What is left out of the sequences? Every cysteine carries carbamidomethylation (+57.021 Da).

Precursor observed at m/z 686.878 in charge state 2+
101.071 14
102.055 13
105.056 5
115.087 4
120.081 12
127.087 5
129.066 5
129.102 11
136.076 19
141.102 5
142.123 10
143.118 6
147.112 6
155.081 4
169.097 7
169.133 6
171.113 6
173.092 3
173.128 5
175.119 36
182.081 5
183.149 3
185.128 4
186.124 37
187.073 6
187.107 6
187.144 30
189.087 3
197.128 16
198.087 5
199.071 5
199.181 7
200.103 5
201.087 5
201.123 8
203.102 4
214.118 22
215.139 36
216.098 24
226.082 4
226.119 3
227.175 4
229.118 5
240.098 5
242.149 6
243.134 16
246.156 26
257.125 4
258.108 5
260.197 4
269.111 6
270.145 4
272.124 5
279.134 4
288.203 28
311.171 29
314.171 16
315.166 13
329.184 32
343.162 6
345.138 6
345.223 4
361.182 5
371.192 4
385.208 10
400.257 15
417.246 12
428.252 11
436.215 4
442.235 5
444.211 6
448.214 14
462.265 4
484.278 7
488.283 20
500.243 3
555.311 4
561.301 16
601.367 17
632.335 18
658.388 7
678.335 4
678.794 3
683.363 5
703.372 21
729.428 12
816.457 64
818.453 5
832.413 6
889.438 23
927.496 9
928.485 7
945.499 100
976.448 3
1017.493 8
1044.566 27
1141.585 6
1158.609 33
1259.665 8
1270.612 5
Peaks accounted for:
- 175.119: y1
- 288.203: y2
- 417.246: y3
- 488.283: y4
- 601.367: y5
- 729.428: y6
- 816.457: y7
- 945.499: y8
- 1044.566: y9
- 1158.609: y10
- 1259.665: y11
- 215.139: b2
- 329.184: b3
- 428.252: b4
- 927.496: y8-H2O
- 1141.585: y10-NH3
- 197.128: b2-H2O
- 311.171: b3-H2O
- 187.144: a2
- 400.257: a4
- 173.092: int. AE-CO
- 185.128: int. LA
- 186.124: int. NV-CO
- 198.087: int. TN-H2O
- 201.087: int. AE
- 201.123: int. VE-CO
- 214.118: int. NV
- 216.098: int. TN
- 229.118: int. VE
- 242.149: int. QL
- 243.134: int. EI
- 314.171: int. LAE
- 315.166: int. TNV
- 343.162: int. NVE
- 345.138: int. ESQ
- 444.211: int. TNVE
- 101.071: imm Q
- 102.055: imm E
Sequence: ITNVESQLAEIR (confidence 0.99)
Formula: C58H101N17O21
Calculated monoisotopic mass: 1371.7358 Da
Precursor neutral mass: 1371.741 Da
Peptide ends: one end was not made by the enzyme
Order taken from the database: none

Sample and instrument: The specimen is from Homo sapiens. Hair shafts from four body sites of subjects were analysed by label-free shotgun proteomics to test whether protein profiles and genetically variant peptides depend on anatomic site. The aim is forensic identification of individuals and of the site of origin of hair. Cleavage enzyme: trypsin. Fragmentation by HCD; spectra measured on Q Exactive.